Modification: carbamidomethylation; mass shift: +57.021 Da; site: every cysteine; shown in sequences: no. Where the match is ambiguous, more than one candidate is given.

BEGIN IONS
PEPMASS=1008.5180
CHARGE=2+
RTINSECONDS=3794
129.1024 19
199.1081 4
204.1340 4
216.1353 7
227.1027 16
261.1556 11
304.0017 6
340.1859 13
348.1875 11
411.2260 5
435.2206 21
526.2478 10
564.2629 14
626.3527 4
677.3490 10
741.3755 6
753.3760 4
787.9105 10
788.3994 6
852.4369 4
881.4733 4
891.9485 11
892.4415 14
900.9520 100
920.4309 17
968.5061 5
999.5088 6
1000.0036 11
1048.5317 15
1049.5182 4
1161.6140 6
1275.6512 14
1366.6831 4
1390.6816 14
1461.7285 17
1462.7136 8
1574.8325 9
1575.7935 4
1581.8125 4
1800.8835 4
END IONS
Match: SKPELADNLKNEIESSGGK (0.99)
Theoretical neutral mass: 2015.0171 Da
Mass error: +2.1 ppm
Cleavages seen: 15 of 18
Species: Helicobacter cinaedi
Precursor neutral mass: 2015.021 Da
Residues the ladder does not order: S1-K2, N11-E12, G18-K19
Identified fragments: y1-H2O (129.10), b2-NH3 (199.11), y2 (204.13), b2 (216.14), internal PE (227.10), y3 (261.16), internal PEL (340.19), y4 (348.19), internal PELA (411.23), y5 (435.22), internal PELAD (526.25), y6 (564.26), b6 (626.35), y7 (677.35), b7 (741.38), y15++ (787.91), y16++ (852.44), y17-H2O++ (891.95), y17-NH3++ (892.44), y17++ (900.95), y9 (920.43), b9 (968.51), precursor-H2O++ (999.51), precursor-NH3++ (1000.00), y10 (1048.53), y11 (1161.61), y12 (1275.65), y13 (1390.68), y14 (1461.73), b14 (1581.81), y17 (1800.88)

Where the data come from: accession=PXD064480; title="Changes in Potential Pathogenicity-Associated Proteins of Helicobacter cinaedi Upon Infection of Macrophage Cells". The sample analysed here came from Helicobacter cinaedi CCUG 18818 = ATCC BAA-847. The sample: strain: ATCC BAA-847. The protein sample was treated with trypsin for digestion. Data acquired on Q Exactive HF.